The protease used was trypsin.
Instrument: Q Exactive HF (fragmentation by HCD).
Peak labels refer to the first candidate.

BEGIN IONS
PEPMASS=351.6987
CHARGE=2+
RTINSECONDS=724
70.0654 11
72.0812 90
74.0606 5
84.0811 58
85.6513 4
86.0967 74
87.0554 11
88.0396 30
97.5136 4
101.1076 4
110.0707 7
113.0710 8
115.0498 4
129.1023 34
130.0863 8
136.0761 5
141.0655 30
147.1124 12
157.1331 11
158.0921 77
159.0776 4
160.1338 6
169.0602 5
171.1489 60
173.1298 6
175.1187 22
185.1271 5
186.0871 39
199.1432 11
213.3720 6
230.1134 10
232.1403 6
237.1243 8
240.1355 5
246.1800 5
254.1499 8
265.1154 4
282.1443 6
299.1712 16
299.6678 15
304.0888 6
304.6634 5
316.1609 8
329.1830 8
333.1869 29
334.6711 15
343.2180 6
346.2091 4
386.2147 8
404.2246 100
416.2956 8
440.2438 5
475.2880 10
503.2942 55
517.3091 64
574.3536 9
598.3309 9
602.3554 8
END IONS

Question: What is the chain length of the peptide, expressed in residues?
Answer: 7 residues in total.

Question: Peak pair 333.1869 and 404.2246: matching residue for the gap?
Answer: The gap is 71.0377, which matches alanine (A), residue mass 71.0371.

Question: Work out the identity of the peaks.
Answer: y4 (404.2246); a2 (158.0921); imm L/I (86.0967); y5 (517.3091); b2 (186.0871); int TG-18 (141.0655); y3 (333.1869); y1 (175.1187); b3 (299.1712); int AL-28 (157.1331); a1 (87.0554); int ATG (230.1134); y3-17 (316.1609); y4-18 (386.2147); y2 (232.1403); b3-17 (282.1443); int AL (185.1271); b2-17 (169.0602); imm T (74.0606); int TG (159.0776)

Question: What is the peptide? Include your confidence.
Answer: NALATGR 99%